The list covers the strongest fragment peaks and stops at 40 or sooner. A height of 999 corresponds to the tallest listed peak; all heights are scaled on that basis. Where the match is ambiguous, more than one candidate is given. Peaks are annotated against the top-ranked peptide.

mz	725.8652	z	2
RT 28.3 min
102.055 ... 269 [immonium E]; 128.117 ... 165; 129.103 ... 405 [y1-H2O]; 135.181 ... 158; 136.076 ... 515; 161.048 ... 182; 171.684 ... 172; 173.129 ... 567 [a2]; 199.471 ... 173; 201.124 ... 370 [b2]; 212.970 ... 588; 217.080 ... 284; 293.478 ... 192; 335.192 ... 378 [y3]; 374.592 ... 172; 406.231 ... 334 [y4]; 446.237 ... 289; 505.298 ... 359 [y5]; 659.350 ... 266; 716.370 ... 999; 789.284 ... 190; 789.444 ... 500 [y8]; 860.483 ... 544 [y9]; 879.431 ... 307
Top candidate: TVNEM[Oxidation]AANVVASTK (0.90)
Modifications: oxidation on M5
Theoretical neutral mass: 1449.7133 Da
Matched intensity: 44%
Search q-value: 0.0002
Protein: Huntingtin-interacting protein 1-related protein (HIP1R, A0AAA9TRR7)
Position in protein: 1048-1061

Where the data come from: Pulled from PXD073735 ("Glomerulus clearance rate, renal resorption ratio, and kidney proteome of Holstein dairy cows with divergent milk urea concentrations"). Sample organism: Bos taurus. Experimental condition: strain: German Holstein; material: kidney cortex and medulla; medium: total mixed ration, 15% crude protein. Protein cleavage by trypsin. MS/MS acquired on Q Exactive HF.